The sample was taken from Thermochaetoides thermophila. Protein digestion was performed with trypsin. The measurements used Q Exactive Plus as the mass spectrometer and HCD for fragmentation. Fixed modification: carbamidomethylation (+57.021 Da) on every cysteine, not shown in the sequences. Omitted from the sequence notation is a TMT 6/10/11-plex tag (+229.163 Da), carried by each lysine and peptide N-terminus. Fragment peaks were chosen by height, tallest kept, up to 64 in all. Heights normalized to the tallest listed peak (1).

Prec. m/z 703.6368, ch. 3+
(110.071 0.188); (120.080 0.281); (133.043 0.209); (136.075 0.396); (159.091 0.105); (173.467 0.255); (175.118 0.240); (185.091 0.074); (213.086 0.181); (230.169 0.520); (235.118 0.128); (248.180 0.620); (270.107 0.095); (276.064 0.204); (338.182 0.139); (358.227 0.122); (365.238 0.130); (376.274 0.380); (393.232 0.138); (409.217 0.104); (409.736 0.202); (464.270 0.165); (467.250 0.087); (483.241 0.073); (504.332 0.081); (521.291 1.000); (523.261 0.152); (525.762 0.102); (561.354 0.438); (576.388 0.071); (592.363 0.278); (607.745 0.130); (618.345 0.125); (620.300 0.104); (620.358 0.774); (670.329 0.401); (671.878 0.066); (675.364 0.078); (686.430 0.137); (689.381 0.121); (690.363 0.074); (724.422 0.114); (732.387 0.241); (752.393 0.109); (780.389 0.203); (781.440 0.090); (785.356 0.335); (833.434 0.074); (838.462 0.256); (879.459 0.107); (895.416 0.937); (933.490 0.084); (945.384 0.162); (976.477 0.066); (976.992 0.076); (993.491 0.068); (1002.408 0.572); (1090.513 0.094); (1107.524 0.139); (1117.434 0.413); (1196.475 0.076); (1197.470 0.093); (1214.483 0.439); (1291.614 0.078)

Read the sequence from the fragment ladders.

Converting the precursor at m/z 703.6368 (3+) to neutral mass gives 2107.889 Da.

From the C-terminus, the y series, with water plus one proton (19.018) as its origin:
y1 175.118: +156.100 = R
y2 338.182: +163.064 = Y
y3 409.217: +71.035 = A
y4 523.261: +114.044 = N
y5 670.329: +147.068 = F
y6 785.356: +115.027 = D
y7 945.384: +160.028 = C(+57.02)
y8 1002.408: +57.024 = G
y9 1117.434: +115.026 = D
y10 1214.483: +97.049 = P
Taking the last y ion from MH+ leaves 894.41 = a gap (residues unknown)

b ions in order from the N-terminus, measured from a proton (1.007):
b1 393.232: +392.225 = Y with the terminal +229.16
b2 464.270: +71.038 = A
b3 521.291: +57.021 = G
b4 620.358: +99.067 = V
b5 780.389: +160.031 = C(+57.02)
b6 895.416: +115.027 = D

YAGVCDPDGCDFNAYR is the matched peptide, and its calculated mass is 2107.893 Da.

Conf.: 99%
Peaks accounted for: imm F at 120.080, imm C(cam) at 133.043, imm Y at 136.075, y1 at 175.118, int(DP-CO) at 185.091, int(DP) at 213.086, tag ion at 230.169, int(PDG) at 270.107, int(CD) at 276.064, y2 at 338.182, a1 at 365.238, b1 at 393.232, y3 at 409.217, b2 at 464.270, b3 at 521.291, y4 at 523.261, a4 at 592.363, y10 2+ at 607.745, b4 at 620.358, y5 at 670.329, a5 at 752.393, b5 at 780.389, y6 at 785.356, b6 at 895.416, y7 at 945.384, y8 at 1002.408, y9 at 1117.434, y10-H2O at 1196.475, y10-NH3 at 1197.470, y10 at 1214.483